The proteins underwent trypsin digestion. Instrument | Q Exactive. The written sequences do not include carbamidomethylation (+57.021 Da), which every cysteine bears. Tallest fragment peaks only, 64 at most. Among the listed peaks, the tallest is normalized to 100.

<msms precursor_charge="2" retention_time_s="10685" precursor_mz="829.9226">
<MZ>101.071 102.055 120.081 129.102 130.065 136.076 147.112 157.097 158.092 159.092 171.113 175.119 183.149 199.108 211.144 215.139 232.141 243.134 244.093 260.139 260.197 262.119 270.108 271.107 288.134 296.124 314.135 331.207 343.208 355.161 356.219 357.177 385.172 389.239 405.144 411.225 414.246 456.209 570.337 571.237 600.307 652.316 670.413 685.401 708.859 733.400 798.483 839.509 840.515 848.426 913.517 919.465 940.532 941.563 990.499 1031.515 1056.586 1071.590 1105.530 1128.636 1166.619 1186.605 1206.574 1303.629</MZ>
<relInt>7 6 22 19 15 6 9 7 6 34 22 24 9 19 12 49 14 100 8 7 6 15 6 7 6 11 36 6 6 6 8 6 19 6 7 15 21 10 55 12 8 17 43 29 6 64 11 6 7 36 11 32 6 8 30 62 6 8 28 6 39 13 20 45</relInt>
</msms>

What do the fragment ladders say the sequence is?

Precursor (2+) at m/z 829.9226: neutral mass 1657.831 Da.

y ladder (C-terminus first), start = water + proton (19.018):
y1 175.119: +156.101 = R
y2 232.141: +57.022 = G
y3 331.207: +99.066 = V
y 570.337: +239.130 = an unread stretch
y 733.400: +163.063 = Y
y 848.426: +115.026 = D
y 919.465: +71.039 = A
y 990.499: +71.034 = A
y 1105.530: +115.031 = D
y 1206.574: +101.044 = T
y 1303.629: +97.055 = P
Remainder from the last y ion to MH+: 355.21 = an unread stretch

b ladder from the N-terminus, baseline proton = 1.007:
b2 243.134: +242.127 = a gap that could be E + L/I, or K + N
b3 356.219: +113.085 = L/I

Putting the steps together: {242.127}LPTDAADY{239.130}VGR. This is not a full sequence. Read L as L or I.

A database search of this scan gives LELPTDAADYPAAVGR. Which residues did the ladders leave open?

LE accounts for the 242.127 gap (calc. 242.127).
PAA accounts for the 239.130 gap (calc. 239.127).
The whole peptide comes to 1657.831 Da, against 1657.831 measured.

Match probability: 99%
Assignments: y1 175.119; y2 232.141; y3 331.207; y6 570.337; y7 733.400; y8 848.426; y9 919.465; y10 990.499; y11 1105.530; y12 1206.574; y13 1303.629; y13(2+) 652.316; y14(2+) 708.859; b2 243.134; b3 356.219; y1-NH3 158.092; a2 215.139; internal VG-CO 129.102; internal VG 157.097; internal AV 171.113; internal LP-CO 183.149; internal PT 199.108; internal LP 211.144; internal PTD-H2O 296.124; internal PTD 314.135; internal PTDA 385.172; internal PTDAA 456.209; internal PTDAAD 571.237; imm(E) 102.055; imm(Y) 136.076
Another precursor seems to contribute: WTDQADTAVPLAELK, 2+, precursor 829.43. Ions: y1 147.112; y2 260.197; b2 288.134; y3 389.239; y6 670.413; y8 840.515; y9 941.563